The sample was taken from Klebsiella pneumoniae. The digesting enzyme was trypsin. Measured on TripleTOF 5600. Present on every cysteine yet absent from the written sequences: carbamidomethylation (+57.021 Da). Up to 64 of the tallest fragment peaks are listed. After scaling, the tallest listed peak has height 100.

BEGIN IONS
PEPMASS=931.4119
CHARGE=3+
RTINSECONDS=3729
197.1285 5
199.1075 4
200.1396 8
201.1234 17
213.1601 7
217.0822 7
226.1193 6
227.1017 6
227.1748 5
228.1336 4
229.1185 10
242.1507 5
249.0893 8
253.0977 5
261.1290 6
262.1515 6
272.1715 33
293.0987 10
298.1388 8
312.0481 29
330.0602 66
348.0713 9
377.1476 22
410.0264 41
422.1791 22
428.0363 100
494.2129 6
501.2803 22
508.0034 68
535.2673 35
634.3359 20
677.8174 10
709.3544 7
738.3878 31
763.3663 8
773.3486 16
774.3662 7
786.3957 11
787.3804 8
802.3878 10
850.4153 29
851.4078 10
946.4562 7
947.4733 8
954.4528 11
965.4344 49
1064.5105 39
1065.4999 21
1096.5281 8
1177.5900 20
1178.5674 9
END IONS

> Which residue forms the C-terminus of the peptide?
It is arginine (R).

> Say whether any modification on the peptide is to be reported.
Yes (oxidation on M1).

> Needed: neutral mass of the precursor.
A neutral mass of 2791.214 Da follows from (m/z − 1.00728) × 3.

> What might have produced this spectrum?
M[+15.9949]TQPEAVFFDCDGTLVDSEVICSR
Match confidence: almost certain, 99%

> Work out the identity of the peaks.
| m/z | ion |
|---|---|
| 249.0893 | b2 |
| 262.1515 | y2 |
| 298.1388 | internal-PEA |
| 377.1476 | b3 |
| 422.1791 | y3 |
| 535.2673 | y4 |
| 634.3359 | y5 |
| 709.3544 | b7-CH4SO |
| 763.3663 | y6 |
| 773.3486 | b7 |
| 850.4153 | y7 |
| 965.4344 | y8 |
| 1064.5105 | y9 |
| 1177.5900 | y10 |

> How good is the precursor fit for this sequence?
Since the calculated m/z is 931.4119, the error works out to 0.0 ppm.

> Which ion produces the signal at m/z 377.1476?
The peak at m/z 377.1476 comes from b3, that is, the first 3 residues (MTQ), charge 1+.

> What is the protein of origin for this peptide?
Phosphatase YieH (NCTC9140_00673, A0A377THA5), residues 1 to 24; number of other genes with the same peptide: 9.